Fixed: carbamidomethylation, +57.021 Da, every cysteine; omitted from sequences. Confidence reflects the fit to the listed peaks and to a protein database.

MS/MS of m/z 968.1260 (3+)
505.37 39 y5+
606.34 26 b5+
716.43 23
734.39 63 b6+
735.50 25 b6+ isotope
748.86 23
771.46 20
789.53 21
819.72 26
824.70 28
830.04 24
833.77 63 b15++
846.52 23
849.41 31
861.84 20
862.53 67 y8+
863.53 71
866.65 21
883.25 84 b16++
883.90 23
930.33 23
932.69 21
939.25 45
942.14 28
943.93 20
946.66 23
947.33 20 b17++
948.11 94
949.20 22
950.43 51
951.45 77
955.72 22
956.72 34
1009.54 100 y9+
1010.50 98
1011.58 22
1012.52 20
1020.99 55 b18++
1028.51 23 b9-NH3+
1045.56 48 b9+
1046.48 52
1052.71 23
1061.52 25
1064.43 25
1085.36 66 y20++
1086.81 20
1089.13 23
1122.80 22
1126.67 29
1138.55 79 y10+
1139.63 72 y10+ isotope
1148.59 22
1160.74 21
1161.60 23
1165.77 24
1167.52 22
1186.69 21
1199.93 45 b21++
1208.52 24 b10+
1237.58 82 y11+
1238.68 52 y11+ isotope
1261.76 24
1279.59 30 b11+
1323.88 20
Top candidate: MMQTNQPDVYATGDIVEFPLFSVGDK (prob. 90%)
Elemental formula: C129H196N30O42S2 | Calculated monoisotopic mass: 2901.3565 Da | Precursor mass error: -0.1 ppm | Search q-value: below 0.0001 | Residues whose order the peaks leave open: M1-N5, P7-V9, T12-I15, P19-F21, S22-K26

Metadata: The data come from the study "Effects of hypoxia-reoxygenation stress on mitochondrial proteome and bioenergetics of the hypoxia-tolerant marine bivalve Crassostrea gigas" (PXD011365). The sample comes from Magallana gigas. Sample details: material: gill mitochondria; extract: phosphoprotein-enriched mitochondrial proteins. The enzyme used for digestion was trypsin. Fragment masses are of low resolution, good to about 0.5 m/z.